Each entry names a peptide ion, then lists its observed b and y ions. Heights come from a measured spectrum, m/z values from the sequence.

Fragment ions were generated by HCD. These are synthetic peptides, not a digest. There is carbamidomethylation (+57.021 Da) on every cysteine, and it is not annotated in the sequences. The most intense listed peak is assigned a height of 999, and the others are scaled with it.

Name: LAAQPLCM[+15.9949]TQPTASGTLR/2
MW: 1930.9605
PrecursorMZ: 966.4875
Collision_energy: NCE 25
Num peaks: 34
175.119 40 y1
185.128 85 b2
256.166 56 b3
288.203 17 y2
384.224 173 b4
389.251 10 y3
446.272 45 y4
481.277 17 b5
533.304 75 y5
594.361 42 b6
604.341 35 y6
669.811 26 y12²⁺
705.389 15 y7
754.392 18 b7
774.879 999 y14²⁺
802.442 376 y8
838.908 142 y15²⁺
874.427 106 y16²⁺
901.427 29 b8
909.945 26 y17²⁺
930.500 67 y9
1002.475 26 b9
1031.548 75 y10
1130.533 105 b10
1178.583 60 y11
1227.586 8 b11
1328.634 11 b12
1338.614 100 y12
1399.671 15 b13
1451.698 26 y13
1486.703 8 b14
1548.751 423 y14
1676.809 6 y15
1757.856 8 b17

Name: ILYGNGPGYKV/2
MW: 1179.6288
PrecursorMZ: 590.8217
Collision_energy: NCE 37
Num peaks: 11
118.086 36 y1
227.175 528 b2
246.181 366 y2
409.245 79 y3
466.266 35 y4
563.319 534 y5
620.340 521 y6
734.383 184 y7
791.405 605 y8
954.468 999 y9
1067.552 195 y10

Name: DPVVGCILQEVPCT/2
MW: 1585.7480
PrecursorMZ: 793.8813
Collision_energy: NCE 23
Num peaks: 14
120.066 154 y1
280.096 26 y2
312.155 20 b3
377.149 999 y3
411.224 18 b4
468.245 6 b5
476.217 31 y4
628.276 13 b6
733.319 8 y6
741.360 31 b7
854.444 41 b8
982.503 39 b9
1111.545 97 b10
1210.614 312 b11

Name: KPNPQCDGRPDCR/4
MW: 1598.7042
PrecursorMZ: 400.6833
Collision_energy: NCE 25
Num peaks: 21
175.119 9 y1
219.129 12 b4²⁺
226.155 256 b2
274.118 16 y4²⁺
283.158 34 b5²⁺
335.150 396 y2
340.198 291 b3
345.808 45 y8³⁺
352.169 6 y5²⁺
363.174 7 b6²⁺
380.680 519 y6²⁺
420.845 244 y10³⁺
437.251 52 b4
438.193 635 y7²⁺
450.177 7 y3
458.859 7 y11³⁺
518.208 999 y8²⁺
547.229 65 y4
565.309 140 b5
582.238 75 y9²⁺
630.764 9 y10²⁺

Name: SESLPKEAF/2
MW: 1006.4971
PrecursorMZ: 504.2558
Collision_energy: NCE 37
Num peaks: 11
166.086 793 y1
217.082 756 b2
237.123 31 y2
296.160 34 y5²⁺
304.114 323 b3
366.166 41 y3
494.261 162 y4
591.314 999 y5
704.398 52 y6
771.388 47 b7
791.430 77 y7